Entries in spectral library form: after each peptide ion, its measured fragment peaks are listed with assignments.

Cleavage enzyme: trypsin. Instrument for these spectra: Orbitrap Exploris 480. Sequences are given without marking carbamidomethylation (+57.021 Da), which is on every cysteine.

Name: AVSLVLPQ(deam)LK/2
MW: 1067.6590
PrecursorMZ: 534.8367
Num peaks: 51
120.080 100
129.101 41 y1-H2O
130.086 9 y1-NH3
136.075 49
141.102 9
143.117 94 a2
147.112 24 y1
150.758 7
157.061 10
157.133 18
159.076 10
159.092 13
164.970 8
169.095 11
171.112 56 b2
173.128 43
175.118 56
178.053 16
183.114 7
183.148 11
185.128 9
185.164 13
191.117 10
197.128 8
199.178 12
201.124 39
210.024 8
215.138 16
219.114 8
227.175 8
229.117 11
240.134 14 b3-H2O
258.141 16 b3
260.196 25 y2
265.537 8
299.062 27
300.191 11 y5^2
329.389 8
340.184 13 int(LPQ(deam))
354.168 8
371.224 8 b4
415.037 10
486.289 63 y4
556.974 8
599.370 14 y5
600.381 11
628.293 8
654.377 8
681.857 8
698.447 17 y6
898.567 35 y8
ID confidence: firm